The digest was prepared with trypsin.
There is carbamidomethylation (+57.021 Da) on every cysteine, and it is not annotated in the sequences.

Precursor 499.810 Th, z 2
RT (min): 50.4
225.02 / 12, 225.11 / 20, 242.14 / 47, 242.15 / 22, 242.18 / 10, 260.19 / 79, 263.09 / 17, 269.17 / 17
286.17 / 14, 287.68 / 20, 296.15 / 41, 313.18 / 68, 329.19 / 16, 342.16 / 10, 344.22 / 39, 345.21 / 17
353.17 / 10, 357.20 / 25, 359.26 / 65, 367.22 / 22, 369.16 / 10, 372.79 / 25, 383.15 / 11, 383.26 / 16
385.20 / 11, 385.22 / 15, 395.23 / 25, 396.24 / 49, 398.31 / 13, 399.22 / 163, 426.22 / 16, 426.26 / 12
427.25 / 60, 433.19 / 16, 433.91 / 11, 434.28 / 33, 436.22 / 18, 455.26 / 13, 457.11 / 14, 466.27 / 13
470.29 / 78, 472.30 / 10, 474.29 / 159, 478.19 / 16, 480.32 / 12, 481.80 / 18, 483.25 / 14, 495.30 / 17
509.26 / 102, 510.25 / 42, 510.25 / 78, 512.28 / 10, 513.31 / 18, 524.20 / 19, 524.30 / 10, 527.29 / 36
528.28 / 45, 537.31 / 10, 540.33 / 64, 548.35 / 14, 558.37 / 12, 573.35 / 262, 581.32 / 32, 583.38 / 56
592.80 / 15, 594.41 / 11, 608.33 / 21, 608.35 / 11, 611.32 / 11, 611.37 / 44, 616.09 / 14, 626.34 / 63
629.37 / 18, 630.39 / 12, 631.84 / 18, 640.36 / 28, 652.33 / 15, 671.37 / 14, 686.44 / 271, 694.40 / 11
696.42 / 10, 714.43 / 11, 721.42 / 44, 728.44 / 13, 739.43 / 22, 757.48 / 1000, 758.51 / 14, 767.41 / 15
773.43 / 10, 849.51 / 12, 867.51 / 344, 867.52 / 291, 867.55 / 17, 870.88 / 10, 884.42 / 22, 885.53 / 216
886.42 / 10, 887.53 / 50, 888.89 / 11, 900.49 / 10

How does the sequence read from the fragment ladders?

A neutral mass of 997.605 Da follows from the precursor at m/z 499.810 with charge 2+.

Reading the y ions from the C-terminus, with water plus a proton (19.018) as the start:
y2 260.19: +241.17 = possibly K + L/I
y3 359.26: +99.07 = V
y4 474.29: +115.03 = D
y5 573.35: +99.06 = V
y6 686.44: +113.09 = L/I
y7 757.48: +71.04 = A
y8 885.53: +128.05 = Q
Gap between the last y ion and the whole peptide (MH+): 113.08 = L/I

b series, N-terminal residue first, counted from a proton (1.007):
b2 242.15: +241.14 = possibly L/I + Q
b3 313.18: +71.03 = A
b4 426.26: +113.08 = L/I
b6 640.36: +214.10 = possibly D + V
b7 739.43: +99.07 = V
Final b -> MH+ less water: 241.17 = possibly K + L/I

Sequence with mass gaps: LQALVDV[241.17]. Any L could be I.

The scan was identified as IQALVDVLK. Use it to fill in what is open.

LK accounts for the 241.17 gap (calc. 241.179).
The whole peptide comes to 997.617 Da, against 997.605 measured.

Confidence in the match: 0.99
Explained peaks:
- 242.15: b2+
- 242.18: y2-H2O+
- 260.19: y2+
- 296.15: b3-NH3+
- 313.18: b3+
- 359.26: y3+
- 399.22: int. ALVD
- 426.26: b4+
- 427.25: int. LVDV
- 434.28: y8-H2O++
- 474.29: y4+
- 573.35: y5+
- 640.36: b6+
- 686.44: y6+
- 721.42: b7-H2O+
- 739.43: b7+
- 757.48: y7+
- 867.52: y8-H2O+
- 885.53: y8+